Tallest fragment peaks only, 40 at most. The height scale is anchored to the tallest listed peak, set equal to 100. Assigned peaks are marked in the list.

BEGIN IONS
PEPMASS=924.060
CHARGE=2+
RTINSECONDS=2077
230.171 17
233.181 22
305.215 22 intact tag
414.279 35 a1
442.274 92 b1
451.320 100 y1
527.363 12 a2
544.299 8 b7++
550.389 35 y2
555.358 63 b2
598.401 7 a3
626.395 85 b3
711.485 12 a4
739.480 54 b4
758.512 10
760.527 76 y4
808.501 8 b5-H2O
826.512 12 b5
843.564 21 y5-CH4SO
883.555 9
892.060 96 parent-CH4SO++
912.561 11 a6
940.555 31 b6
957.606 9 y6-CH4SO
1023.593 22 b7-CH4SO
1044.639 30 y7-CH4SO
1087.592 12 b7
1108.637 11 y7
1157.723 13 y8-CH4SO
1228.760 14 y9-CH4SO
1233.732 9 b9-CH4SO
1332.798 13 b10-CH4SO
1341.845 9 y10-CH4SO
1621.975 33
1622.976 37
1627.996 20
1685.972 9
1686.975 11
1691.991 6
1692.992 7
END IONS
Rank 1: [TMTpro]-HLAISNM[Oxidation]PLVK[TMTpro]
Estimated confidence: 99%
Mods: a TMTpro tag on the N-terminus, oxidation on M7 and a TMTpro tag on K11
Formula: C71[13C]14H145N17[15N]4O21S
Intensity explained: 84%
Bond coverage: 9 of 10
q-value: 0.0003
Species: Homo sapiens
Neutral mass: 1846.105 Da

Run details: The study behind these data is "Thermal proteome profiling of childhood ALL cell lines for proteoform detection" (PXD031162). The sample is from Homo sapiens. Recorded for this sample: material: cells; health: childhood B cell precursor acute lymphoblastic leukemia; extract: soluble protein after heat treatment; fraction: 57. Enzymatic digestion was performed using trypsin. Mass spectrometer: Q Exactive HF. Fragmentation method: HCD.